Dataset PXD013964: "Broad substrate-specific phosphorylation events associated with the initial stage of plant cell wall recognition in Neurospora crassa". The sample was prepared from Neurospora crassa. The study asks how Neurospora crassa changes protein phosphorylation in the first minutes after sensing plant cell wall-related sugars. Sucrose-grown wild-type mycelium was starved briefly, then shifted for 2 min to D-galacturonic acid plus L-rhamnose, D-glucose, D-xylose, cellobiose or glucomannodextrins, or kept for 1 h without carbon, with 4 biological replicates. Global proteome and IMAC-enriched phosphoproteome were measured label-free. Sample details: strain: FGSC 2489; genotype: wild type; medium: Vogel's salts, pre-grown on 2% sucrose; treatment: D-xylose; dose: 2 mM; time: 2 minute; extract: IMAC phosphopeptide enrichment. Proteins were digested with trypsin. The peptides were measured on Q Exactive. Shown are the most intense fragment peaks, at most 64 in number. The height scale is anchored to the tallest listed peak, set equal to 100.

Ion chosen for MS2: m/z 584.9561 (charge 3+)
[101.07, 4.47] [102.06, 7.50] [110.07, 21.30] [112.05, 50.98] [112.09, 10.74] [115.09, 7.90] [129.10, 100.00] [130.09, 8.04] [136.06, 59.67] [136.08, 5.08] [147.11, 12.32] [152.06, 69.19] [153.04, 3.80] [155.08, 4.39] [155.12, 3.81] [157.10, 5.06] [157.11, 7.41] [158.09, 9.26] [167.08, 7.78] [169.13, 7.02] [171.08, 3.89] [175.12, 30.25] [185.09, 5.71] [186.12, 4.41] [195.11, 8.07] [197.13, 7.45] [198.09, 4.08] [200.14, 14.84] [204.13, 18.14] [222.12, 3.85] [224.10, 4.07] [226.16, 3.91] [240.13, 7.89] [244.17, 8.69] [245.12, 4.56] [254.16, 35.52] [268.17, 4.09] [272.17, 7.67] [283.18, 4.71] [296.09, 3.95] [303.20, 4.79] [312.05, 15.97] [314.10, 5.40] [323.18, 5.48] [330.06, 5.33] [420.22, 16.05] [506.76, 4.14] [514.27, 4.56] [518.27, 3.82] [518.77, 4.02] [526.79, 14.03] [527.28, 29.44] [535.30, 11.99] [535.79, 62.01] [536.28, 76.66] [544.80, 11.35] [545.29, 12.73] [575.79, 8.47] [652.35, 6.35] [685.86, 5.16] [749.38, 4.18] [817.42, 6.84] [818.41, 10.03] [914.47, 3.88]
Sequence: AKT(ph)IAEKENEANAVGK [90%]
Formula: C70H122N21O29P | Calculated mass: 1751.8455 Da | Matched intensity: 19% | Bond coverage: 4 of 15 | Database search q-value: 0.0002 | Protein match: Lipase/esterase (NCU07059, Q7S5V8) | Position in protein: 522-537 | Organism: Neurospora crassa | Order taken from the database: A1-K2, T3-A13
Peak identities: 147.11 (y1+ +K), 204.13 (y2+ +G), 303.20 (y3+ +V), 200.14 (b2+ +AK), 129.10 (y1-H2O+), 130.09 (y1-NH3+), 186.12 (y2-H2O+), 283.18 (b3-H3PO4+), 102.06 (Imm-E)